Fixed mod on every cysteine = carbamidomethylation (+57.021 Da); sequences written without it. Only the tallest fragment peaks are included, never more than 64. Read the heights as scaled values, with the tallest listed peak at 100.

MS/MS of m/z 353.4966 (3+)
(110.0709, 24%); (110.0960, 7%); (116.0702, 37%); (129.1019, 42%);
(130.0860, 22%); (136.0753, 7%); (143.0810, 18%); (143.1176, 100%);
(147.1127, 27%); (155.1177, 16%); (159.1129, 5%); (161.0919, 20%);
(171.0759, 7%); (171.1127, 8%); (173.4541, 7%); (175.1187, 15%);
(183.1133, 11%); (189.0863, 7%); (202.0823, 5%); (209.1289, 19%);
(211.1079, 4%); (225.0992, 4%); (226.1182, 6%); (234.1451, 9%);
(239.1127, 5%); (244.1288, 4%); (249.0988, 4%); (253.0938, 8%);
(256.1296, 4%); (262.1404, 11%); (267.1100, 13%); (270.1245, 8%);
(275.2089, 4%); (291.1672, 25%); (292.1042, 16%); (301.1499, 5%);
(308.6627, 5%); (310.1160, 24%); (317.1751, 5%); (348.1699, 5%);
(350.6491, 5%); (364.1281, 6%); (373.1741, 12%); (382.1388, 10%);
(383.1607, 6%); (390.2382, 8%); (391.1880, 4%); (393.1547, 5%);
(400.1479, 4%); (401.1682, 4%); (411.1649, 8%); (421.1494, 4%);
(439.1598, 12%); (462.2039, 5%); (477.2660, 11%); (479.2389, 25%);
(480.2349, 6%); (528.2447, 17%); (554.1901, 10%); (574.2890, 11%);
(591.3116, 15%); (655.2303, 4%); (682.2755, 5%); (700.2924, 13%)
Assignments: 143.1176 [a(2)], 129.1019 [y(1)-18], 147.1127 [y(1)], 110.0709 [imm(H)], 310.1160 [int GN(+0.98)H], 130.0860 [y(1)-17], 528.2447 [y(4)], 700.2924 [y(6)], 373.1741 [y(3)-18], 439.1598 [int GN(+0.98)HE], 262.1404 [y(2)], 382.1388 [int N(+0.98)HE], 411.1649 [int TGN(+0.98)H], 171.1127 [b(2)], 364.1281 [int N(+0.98)HE-18], 350.6491 [y(6)^2], 682.2755 [y(6)-18], 244.1288 [y(2)-18], 401.1682 [y(7)^2], 391.1880 [y(3)]
Suggested sequence: GLSTGN(+0.98)HEDK 98%
Modified residues: deamidation on N6 | Elemental formula: C42H67N13O19 | Theoretical neutral mass: 1057.4676 Da | Intensity explained: 46% | Backbone bonds with an ion: 7 of 9 | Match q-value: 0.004 | Source protein: Acyl-CoA dehydrogenase, C-terminal domain protein (acdA, D5REL3) | Measured neutral mass: 1057.468 Da

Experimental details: organism=Fusobacterium nucleatum subsp. nucleatum ATCC 23726. Sample conditions: strain: ATCC 23726. Proteins were cut into peptides with trypsin. For these measurements the instrument was Orbitrap Fusion and fragmentation was done by HCD.